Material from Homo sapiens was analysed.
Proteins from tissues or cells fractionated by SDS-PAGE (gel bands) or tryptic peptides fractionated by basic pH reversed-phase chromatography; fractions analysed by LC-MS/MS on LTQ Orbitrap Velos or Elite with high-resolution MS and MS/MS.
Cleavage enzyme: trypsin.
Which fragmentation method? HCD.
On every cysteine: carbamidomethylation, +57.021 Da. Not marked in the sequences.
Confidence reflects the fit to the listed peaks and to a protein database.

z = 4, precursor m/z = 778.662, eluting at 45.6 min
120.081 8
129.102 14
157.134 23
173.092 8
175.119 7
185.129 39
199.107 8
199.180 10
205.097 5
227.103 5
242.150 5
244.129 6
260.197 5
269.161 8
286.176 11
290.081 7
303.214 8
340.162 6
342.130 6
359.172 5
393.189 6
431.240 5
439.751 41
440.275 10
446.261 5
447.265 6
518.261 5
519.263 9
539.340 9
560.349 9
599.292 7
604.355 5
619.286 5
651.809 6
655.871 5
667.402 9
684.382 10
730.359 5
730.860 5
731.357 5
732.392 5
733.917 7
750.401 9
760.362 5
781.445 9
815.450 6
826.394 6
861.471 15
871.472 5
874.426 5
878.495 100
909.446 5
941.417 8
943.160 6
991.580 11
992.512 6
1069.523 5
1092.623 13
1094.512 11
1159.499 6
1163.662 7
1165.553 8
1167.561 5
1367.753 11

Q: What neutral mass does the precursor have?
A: With 1.00728 as the proton mass, (m/z − 1.00728) × 4 = 3110.619 Da.

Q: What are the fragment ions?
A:
303.214 → y2
440.275 → y3
539.340 → y4
667.402 → y5
781.445 → y6
878.495 → y7
439.751 → y7 2+
991.580 → y8
1092.623 → y9
1163.662 → y10
655.871 → y11 2+
1367.753 → y12
684.382 → y12 2+
733.917 → y13 2+
815.450 → y14 2+
185.129 → b2
286.176 → b3
129.102 → y1-H2O
861.471 → y7-NH3
431.240 → y7-NH3 2+
992.512 → y17-NH3 2+
157.134 → a2
173.092 → int AT
199.107 → int TP
205.097 → int GF
227.103 → int PE
244.129 → int DK
340.162 → int PNQ
342.130 → int PED
732.392 → int PNQVHR
120.081 → immonium F

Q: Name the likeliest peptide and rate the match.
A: LATPEDKQDIDKQYVGFATLPNQVHRK
Reliability: secure
Runners-up: none in contention

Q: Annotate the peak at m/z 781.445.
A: m/z 781.445, ion y6, the last 6 residues (NQVHRK), charge 1+.

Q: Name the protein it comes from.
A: Septin-5 (SEPTIN5, Q99719), residues 11 to 37.

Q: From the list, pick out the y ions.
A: y2, y3, y4, y5, y6, y7, y8, y9, y10, y11, y12, y13 and y14.